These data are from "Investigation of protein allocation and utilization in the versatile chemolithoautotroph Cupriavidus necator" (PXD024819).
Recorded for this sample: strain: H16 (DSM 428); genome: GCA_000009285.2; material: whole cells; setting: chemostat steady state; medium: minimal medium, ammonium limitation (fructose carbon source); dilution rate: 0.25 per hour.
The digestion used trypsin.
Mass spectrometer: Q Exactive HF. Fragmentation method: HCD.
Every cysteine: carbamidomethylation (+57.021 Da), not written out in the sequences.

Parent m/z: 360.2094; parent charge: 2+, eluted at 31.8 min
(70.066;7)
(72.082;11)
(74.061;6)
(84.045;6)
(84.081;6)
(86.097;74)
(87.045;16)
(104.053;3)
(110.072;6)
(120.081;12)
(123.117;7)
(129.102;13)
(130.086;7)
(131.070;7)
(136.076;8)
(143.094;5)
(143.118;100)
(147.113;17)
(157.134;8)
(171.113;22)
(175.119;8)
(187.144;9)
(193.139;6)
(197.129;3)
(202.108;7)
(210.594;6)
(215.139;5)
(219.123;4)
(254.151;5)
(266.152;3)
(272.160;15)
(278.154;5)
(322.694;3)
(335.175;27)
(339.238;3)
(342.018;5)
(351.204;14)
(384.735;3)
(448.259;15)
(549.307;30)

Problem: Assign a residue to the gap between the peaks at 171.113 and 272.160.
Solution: The two peaks differ by 101.047; this matches threonine (T), residue mass 101.048.

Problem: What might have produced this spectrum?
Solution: GLTLGMK - 99%

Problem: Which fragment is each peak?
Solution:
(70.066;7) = n/a
(72.082;11) = n/a
(74.061;6) = T immonium
(84.045;6) = n/a
(84.081;6) = K-17 immonium
(86.097;74) = L/I immonium
(87.045;16) = n/a
(104.053;3) = M immonium
(110.072;6) = n/a
(120.081;12) = n/a
(123.117;7) = n/a
(129.102;13) = y1-18
(130.086;7) = y1-17
(131.070;7) = n/a
(136.076;8) = n/a
(143.094;5) = n/a
(143.118;100) = a2
(147.113;17) = y1
(157.134;8) = n/a
(171.113;22) = b2
(175.119;8) = n/a
(187.144;9) = int. LT-28
(193.139;6) = n/a
(197.129;3) = int. LT-18
(202.108;7) = n/a
(210.594;6) = n/a
(215.139;5) = int. LT
(219.123;4) = n/a
(254.151;5) = b3-18
(266.152;3) = y5-18^2
(272.160;15) = b3
(278.154;5) = y2
(322.694;3) = y6-18^2
(335.175;27) = y3
(339.238;3) = n/a
(342.018;5) = n/a
(351.204;14) = precursor-18^2
(384.735;3) = n/a
(448.259;15) = y4
(549.307;30) = y5

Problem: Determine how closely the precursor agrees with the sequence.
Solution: Taking 360.2096 as the calculated m/z, the error equals -0.7 ppm.

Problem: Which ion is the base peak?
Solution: The signal at m/z 143.118 is annotated a2: the first 2 residues (GL), charge 1+, minus CO.

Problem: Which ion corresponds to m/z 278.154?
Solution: m/z 278.154 is identified as y2, representing the last 2 residues (MK), charge 1+.

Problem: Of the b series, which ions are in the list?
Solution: b2 and b3.